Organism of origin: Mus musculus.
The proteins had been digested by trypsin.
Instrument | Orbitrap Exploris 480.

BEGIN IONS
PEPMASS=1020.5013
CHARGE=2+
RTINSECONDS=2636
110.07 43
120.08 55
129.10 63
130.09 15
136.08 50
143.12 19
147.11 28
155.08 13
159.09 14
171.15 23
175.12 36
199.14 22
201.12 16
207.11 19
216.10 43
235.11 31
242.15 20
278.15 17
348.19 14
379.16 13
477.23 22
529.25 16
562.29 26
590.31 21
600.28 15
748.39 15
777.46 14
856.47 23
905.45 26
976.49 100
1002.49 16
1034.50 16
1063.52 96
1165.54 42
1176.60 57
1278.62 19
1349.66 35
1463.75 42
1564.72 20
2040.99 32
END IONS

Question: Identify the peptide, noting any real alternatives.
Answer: SFLQSQAIMEDSILQSDK
Reliability: confident, 99%

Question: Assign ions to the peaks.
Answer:
147.11  y1
477.23  y4
590.31  y5
905.45  y8
1034.50  y9
1165.54  y10
1278.62  y11
1349.66  y12
235.11  b2
348.19  b3
129.10  y1-H2O
130.09  y1-NH3
207.11  a2
120.08  Imm-F

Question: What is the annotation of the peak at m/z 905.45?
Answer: You are looking at y8 at m/z 905.45, which corresponds to the last 8 residues (DSILQSDK), charge 1+.

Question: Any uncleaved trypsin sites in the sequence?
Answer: Missed sites: 0.

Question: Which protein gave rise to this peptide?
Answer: Guanylate-binding protein 3 (Gbp3, Q61107), residues 456 to 473.

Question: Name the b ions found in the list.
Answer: b2 and b3.